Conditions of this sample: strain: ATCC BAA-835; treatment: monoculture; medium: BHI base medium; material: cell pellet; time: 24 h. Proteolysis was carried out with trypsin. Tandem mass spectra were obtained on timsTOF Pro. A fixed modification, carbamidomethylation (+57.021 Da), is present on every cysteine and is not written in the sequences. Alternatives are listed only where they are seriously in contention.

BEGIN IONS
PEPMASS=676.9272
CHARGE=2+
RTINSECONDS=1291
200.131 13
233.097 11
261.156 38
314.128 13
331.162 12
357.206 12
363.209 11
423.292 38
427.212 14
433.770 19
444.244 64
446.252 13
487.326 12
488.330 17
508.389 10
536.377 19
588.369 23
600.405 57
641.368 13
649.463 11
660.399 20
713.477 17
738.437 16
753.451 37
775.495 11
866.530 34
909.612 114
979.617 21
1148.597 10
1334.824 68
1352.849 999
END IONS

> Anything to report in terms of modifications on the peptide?
No.

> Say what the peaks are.
y2	261.156
b3	331.162
b4-NH3	427.212
b8++	433.770
b4	444.244
y4	487.326
internal PVILL	536.377
y5	600.405
internal PVILLL	649.463
b7	753.451
b8	866.530
y8	909.612
b9	979.617
precursor	1352.849

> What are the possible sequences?
KSDIPVILLLNK 99%

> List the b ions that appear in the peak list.
b3, b4, b7, b8 and b9.

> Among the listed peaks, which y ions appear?
y2, y4, y5 and y8.